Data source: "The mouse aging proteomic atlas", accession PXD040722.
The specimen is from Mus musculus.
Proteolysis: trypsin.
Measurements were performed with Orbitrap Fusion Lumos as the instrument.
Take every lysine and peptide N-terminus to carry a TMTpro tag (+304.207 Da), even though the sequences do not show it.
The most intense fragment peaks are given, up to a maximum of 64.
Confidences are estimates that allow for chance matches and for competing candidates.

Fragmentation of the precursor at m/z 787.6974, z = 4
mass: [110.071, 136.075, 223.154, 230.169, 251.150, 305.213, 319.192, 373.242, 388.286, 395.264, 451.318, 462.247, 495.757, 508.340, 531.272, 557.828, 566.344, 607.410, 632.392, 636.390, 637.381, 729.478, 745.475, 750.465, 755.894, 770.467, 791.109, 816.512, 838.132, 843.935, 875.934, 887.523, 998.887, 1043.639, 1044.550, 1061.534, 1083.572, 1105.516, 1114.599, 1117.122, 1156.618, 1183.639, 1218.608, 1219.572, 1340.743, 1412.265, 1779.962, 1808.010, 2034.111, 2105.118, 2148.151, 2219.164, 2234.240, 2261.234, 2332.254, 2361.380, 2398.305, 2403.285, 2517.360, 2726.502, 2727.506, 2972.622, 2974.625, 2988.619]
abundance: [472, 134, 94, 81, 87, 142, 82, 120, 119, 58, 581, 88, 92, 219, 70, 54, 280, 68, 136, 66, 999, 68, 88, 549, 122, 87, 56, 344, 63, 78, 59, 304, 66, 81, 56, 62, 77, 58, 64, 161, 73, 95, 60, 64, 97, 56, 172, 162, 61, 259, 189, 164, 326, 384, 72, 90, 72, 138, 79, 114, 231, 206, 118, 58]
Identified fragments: 451.32 is y1 +K, 566.34 is y2 +D, 637.38 is y3 +A, 319.19 is y3++, 750.47 is y4 +I, 887.52 is y5 +H, 557.83 is y7++ +NL, 1340.74 is y9 +PE, 1779.96 is y13, 2105.12 is y16 +PID, 2219.16 is y17 +N, 2332.25 is y18 +I, 2403.29 is y19 +A, 632.39 is b3 +TP[+15.9949]I, 745.48 is b4 +L, 816.51 is b5 +A, 1043.64 is b7 +IN, 1808.01 is b14, 2034.11 is b16 +PE, 2148.15 is b17 +N, 2261.23 is b18 +L, 2398.31 is b19 +H, 1044.55 is y16-NH3++, 223.15 is int(LH-CO), 251.15 is int(LH), 110.07 is H immonium, 305.21 is whole tag
Putative IDs:
1. TP[+15.9949]ILAINPIDRPGEPENLHIADK | 0.70
Precursor neutral mass: 3146.760 Da